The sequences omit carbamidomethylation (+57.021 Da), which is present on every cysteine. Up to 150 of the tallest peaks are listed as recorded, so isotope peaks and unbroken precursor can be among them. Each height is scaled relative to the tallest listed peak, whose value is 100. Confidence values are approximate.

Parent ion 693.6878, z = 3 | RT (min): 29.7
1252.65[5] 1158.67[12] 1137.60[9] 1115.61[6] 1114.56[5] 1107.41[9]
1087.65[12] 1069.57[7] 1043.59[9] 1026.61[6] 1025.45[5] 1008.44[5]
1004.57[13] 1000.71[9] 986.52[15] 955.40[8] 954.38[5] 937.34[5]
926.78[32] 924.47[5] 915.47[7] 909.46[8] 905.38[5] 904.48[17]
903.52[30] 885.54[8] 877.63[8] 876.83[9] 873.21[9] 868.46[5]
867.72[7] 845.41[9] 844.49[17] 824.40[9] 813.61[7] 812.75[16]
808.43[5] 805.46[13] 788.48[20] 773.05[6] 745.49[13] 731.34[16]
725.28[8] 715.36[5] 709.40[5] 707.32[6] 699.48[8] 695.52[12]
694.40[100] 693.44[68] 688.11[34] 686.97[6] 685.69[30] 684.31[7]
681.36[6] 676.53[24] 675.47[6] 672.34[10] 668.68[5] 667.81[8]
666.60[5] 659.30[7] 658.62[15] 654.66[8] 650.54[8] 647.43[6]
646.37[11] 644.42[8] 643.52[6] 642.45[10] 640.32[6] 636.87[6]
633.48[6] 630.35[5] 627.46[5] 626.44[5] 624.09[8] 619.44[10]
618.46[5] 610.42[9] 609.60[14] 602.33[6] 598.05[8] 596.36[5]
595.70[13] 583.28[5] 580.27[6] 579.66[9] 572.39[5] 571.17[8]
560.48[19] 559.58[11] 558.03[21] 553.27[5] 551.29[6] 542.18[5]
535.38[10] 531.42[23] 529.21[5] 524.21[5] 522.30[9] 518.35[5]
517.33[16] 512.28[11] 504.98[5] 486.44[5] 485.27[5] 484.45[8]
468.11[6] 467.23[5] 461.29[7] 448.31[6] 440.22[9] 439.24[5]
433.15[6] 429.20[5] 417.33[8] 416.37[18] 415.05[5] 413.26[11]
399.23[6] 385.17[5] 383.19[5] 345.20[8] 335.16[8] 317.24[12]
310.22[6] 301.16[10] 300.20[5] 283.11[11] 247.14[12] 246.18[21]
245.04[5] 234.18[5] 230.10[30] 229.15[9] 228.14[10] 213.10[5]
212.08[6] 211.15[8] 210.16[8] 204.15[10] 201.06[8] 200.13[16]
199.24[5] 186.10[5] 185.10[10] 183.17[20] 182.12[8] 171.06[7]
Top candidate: QVVEYAHDHGVVVEAELGK
Probability correct: 0.99
PTMs: none
Formula: C92H143N25O30
Precursor error: -0.8 ppm
Backbone bonds with an ion: 12 of 18
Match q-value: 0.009
Order not shown by the fragments: Q1-V2, V3-E4, A6-H7, G10-V11, A15-E16, G18-K19
Identified fragments: 200.13: a2, 204.15: y2, 210.16: b2-H2O, 228.14: b2, 317.24: y3, 517.33: y5, 518.35: y5+i, 619.44: b5, 646.37: y6, 647.43: y6+i, 667.81: b12^2, 731.34: y14^2, 745.49: y7, 812.75: y15^2, 844.49: y8, 845.41: y8+i, 926.78: y17^2, 1000.71: y10, 1137.60: y11, 1252.65: y12

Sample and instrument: Sample details: organism: enrichment culture (Acetobacterium wieringae and Comamonas sp.); material: cells; medium: H2/bicarbonate minimal medium; treatment: isoprene; time: 10 days. Proteolytic enzyme: trypsin. Run on Orbitrap Fusion Lumos, fragmented with HCD. Expect fragment mass errors of up to 0.5 m/z.